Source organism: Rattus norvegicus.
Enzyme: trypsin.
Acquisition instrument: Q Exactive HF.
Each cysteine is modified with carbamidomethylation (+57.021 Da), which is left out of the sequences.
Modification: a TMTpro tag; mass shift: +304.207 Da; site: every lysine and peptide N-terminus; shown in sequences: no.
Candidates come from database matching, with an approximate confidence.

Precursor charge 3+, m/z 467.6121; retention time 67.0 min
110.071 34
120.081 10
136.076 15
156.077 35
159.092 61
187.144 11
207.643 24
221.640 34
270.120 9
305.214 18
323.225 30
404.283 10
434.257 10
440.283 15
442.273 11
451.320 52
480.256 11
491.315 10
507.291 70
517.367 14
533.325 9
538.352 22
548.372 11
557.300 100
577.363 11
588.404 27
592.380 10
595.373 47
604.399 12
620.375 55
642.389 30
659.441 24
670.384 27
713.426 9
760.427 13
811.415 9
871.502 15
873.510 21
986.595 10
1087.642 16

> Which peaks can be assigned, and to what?
451.32,y1
538.35,y2
595.37,y3
507.29,b2
620.38,b3
577.36,y3-H2O
592.38,a3
159.09,immonium W
305.21,whole tag

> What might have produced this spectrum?
MAIWGSK - 0.98

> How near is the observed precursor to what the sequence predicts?
Compared with the calculated m/z (467.6120), the error amounts to +0.1 ppm.

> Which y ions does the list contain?
y1, y2 and y3.

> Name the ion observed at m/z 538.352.
The ion y2 accounts for m/z 538.352: the last 2 residues (SK), charge 1+.